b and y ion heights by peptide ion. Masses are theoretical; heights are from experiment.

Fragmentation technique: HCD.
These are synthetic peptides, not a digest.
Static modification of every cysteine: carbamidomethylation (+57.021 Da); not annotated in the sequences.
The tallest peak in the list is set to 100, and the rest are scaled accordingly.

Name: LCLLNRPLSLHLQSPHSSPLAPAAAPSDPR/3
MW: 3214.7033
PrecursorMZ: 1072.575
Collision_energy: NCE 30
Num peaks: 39
175.119 5 y(1)
272.172 100 y(2)
274.122 1 b(2)
387.199 2 y(3)
387.206 2 b(3)
571.283 1 y(5)
642.321 1 y(6)
659.377 3 b(11)^2
713.358 1 y(7)
715.919 2 b(12)^2
737.376 1 y(15)^2
770.434 2 b(6)
779.948 2 b(13)^2
785.902 3 y(16)^2
823.464 3 b(14)^2
829.418 1 y(17)^2
871.990 1 b(15)^2
881.448 7 y(9)
893.448 1 y(18)^2
940.520 3 b(16)^2
952.485 1 y(10)
980.571 1 b(8)
984.036 2 b(17)^2
1027.552 3 b(18)^2
1132.620 1 b(20)^2
1162.621 7 y(12)
1168.139 5 b(21)^2
1180.687 3 b(10)
1249.654 3 y(13)
1252.184 1 b(23)^2
1287.702 1 b(24)^2
1317.746 2 b(11)
1323.221 1 b(25)^2
1336.686 3 y(14)
1430.830 2 b(12)
1472.777 5 b(28)^2
1558.889 2 b(13)
1570.797 2 y(16)
1645.921 2 b(14)

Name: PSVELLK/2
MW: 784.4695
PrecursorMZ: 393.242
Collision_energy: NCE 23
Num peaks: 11
147.113 32 y(1)
185.092 24 b(2)
260.197 9 y(2)
284.160 5 b(3)
373.281 8 y(3)
413.203 14 b(4)
502.324 11 y(4)
526.287 22 b(5)
601.392 43 y(5)
639.371 10 b(6)
688.424 100 y(6)

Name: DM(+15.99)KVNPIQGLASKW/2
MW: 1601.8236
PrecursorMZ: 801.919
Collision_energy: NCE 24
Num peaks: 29
205.097 3 y(1)
263.070 17 b(2)
333.192 14 y(2)
391.165 19 b(3)
420.224 21 y(3)
490.233 38 b(4)
491.261 20 y(4)
500.250 1 b(9)^2
556.792 2 b(10)^2
557.306 1 y(10)^2
592.311 4 b(11)^2
604.276 36 b(5)
635.827 3 b(12)^2
661.367 23 y(6)
670.888 33 y(12)^2
699.874 23 b(13)^2
701.329 1 b(6)
744.406 100 y(13)^2
789.425 16 y(7)
814.413 15 b(7)
902.509 2 y(8)
942.471 14 b(8)
999.562 41 y(9)
1112.577 10 b(10)
1113.605 42 y(10)
1183.614 12 b(11)
1212.674 15 y(11)
1270.646 7 b(12)
1340.769 2 y(12)

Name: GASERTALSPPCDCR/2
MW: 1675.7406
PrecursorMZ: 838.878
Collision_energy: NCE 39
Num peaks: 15
129.066 3 b(2)
175.119 16 y(1)
216.098 5 b(3)
335.150 100 y(2)
450.177 6 y(3)
501.242 14 b(5)
666.811 8 y(11)^2
786.410 6 b(8)
804.313 31 y(6)
873.442 21 b(9)
891.345 17 y(7)
1004.429 9 y(8)
1075.466 14 y(9)
1176.514 12 y(10)
1342.606 28 b(13)

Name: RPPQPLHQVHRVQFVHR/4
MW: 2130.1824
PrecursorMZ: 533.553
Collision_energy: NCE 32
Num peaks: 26
175.119 34 y(1)
240.140 21 b(4)^2
254.161 9 b(2)
288.666 10 b(5)^2
360.205 3 y(8)^3
413.738 19 b(7)^2
471.275 4 y(7)^2
477.767 15 b(8)^2
479.272 51 b(4)
481.601 39 y(11)^3
525.299 15 b(13)^3
527.301 12 b(9)^2
539.805 28 y(8)^2
551.646 11 y(13)^3
574.322 12 b(14)^3
589.339 49 y(9)^2
653.368 100 y(10)^2
659.034 27 y(16)^3
686.373 22 y(5)
689.409 36 b(6)
721.897 79 y(11)^2
778.439 7 y(12)^2
826.468 11 b(7)
826.966 21 y(13)^2
910.513 7 b(15)^2
939.522 4 y(15)^2

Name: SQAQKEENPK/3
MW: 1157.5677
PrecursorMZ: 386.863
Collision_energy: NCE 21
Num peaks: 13
147.113 13 y(1)
216.098 19 b(2)
244.166 21 y(2)
358.208 1 y(3)
372.698 6 y(6)^2
436.727 4 y(7)^2
458.212 23 b(8)^2
472.246 100 y(8)^2
487.251 4 y(4)
506.738 14 b(9)^2
536.275 5 y(9)^2
616.294 6 y(5)
744.389 7 y(6)

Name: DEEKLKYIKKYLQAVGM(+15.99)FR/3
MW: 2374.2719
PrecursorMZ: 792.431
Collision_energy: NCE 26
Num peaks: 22
175.119 50 y(1)
245.077 27 b(2)
502.214 16 b(4)
526.244 42 y(4)
574.322 20 b(9)^2
614.829 28 y(10)^2
625.313 28 y(5)
638.369 73 b(10)^2
678.876 22 y(11)^2
696.350 54 y(6)
719.901 37 b(11)^2
735.419 23 y(12)^2
776.443 100 b(12)^2
816.950 46 y(13)^2
824.408 55 y(7)
840.472 87 b(13)^2
875.991 56 b(14)^2
880.998 55 y(14)^2
925.525 44 b(15)^2
937.540 73 y(15)^2
1001.587 23 y(16)^2
1100.556 35 y(9)

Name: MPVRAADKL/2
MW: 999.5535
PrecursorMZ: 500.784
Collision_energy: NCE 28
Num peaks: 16
132.102 16 y(1)
229.101 7 b(2)
260.197 30 y(2)
328.169 7 b(3)
371.189 5 b(7)^2
375.224 7 y(3)
386.737 2 y(7)^2
446.261 2 y(4)
484.270 6 b(4)
517.298 4 y(5)
555.307 5 b(5)
626.344 22 b(6)
673.399 9 y(6)
741.371 100 b(7)
772.468 22 y(7)
869.520 85 y(8)